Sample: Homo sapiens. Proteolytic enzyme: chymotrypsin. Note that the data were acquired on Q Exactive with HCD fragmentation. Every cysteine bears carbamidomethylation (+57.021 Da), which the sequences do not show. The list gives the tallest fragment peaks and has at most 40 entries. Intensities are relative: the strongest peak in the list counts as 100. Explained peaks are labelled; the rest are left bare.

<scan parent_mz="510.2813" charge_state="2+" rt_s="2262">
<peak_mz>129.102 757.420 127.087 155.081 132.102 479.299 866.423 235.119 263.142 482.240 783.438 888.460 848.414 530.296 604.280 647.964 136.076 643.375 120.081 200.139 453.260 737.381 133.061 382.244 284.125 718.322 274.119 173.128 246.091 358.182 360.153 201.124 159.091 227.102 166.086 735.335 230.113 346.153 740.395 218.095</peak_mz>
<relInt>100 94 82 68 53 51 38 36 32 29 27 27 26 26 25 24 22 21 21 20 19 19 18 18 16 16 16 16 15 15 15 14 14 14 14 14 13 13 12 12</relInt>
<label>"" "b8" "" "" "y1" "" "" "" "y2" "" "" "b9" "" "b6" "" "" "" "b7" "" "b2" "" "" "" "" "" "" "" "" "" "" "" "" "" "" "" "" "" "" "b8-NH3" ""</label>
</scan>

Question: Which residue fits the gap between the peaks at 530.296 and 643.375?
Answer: That is a gap of 113.079, so it matches leucine or isoleucine (L/I) (residue mass 113.084).

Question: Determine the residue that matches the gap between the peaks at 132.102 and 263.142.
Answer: Here the gap is 131.040, a match for methionine (M) with its residue mass of 131.040.

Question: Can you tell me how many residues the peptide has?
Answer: 10 amino acid residues.

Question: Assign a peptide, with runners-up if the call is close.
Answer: AKVSGSINML, confident
Likely also present: GPEEEPHLL/2 at m/z 510.75, with 155.08 -> b2; 284.13 -> b3; 382.24 -> y3; 479.30 -> y4; 737.38 -> y6; 866.42 -> y7